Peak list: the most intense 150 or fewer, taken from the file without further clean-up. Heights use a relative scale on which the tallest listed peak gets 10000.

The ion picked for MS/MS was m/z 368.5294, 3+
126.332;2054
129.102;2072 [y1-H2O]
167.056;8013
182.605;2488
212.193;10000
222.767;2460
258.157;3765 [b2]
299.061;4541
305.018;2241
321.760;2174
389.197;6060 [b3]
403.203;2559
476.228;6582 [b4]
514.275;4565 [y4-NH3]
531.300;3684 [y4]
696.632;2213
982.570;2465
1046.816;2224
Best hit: RTMSPNNRK (prob. 0.99)
Modifications: none
Theoretical neutral mass: 1102.5666 Da
Precursor error: -0.2 ppm
Share of listed intensity explained: 38%
Cleavages seen: 4 of 8
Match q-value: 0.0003
Source protein: Putative competence-damage inducible protein (cinA, P46323)
Position in protein: 112-120
Species: Bacillus subtilis
Observed mass: 1102.566 Da
Order not fixed by the main ion series: R1-T2, N6-K9

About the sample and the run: The sample was obtained from Bacillus subtilis subsp. subtilis str. 168. The sample: strain: 168. Protein cleavage by trypsin. Analysis was carried out on Q Exactive.